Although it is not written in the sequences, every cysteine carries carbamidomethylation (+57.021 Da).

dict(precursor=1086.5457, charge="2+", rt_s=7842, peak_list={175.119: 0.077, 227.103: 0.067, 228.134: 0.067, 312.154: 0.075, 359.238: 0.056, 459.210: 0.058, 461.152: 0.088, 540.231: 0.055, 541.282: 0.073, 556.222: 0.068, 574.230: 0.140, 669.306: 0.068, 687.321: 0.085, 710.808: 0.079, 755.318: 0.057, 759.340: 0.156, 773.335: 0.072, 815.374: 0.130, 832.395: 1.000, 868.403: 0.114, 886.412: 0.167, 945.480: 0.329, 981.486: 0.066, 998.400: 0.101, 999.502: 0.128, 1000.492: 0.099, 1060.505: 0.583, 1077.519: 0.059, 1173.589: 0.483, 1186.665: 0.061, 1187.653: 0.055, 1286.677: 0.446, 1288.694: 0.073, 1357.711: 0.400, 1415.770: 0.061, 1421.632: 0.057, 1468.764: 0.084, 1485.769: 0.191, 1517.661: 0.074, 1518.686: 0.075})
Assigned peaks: y(1) (175.12), b(3)-H2O (312.15), y(3) (359.24), b(4) (459.21), int(SEED) (461.15), b(5)-H2O (556.22), b(5) (574.23), b(6)-H2O (669.31), b(6) (687.32), b(7) (815.37), y(7) (832.40), b(8)-H2O (868.40), b(8) (886.41), y(8) (945.48), b(9)-H2O (981.49), b(9) (999.50), y(9) (1060.51), y(10) (1173.59), y(11) (1286.68), y(12) (1357.71), y(13) (1485.77)
Possible sequences: {"LSEEDLQALIDIPCSELAR": "99%"}
Modifications: only the fixed ones
Share of listed intensity explained: 77%
Order taken from the database: L1-E4, P13-E16, L17-A18

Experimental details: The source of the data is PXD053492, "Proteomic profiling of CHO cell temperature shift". The sample derives from Cricetulus griseus. Digestion protease: trypsin. Fragmentation: HCD; instrument: Orbitrap Eclipse.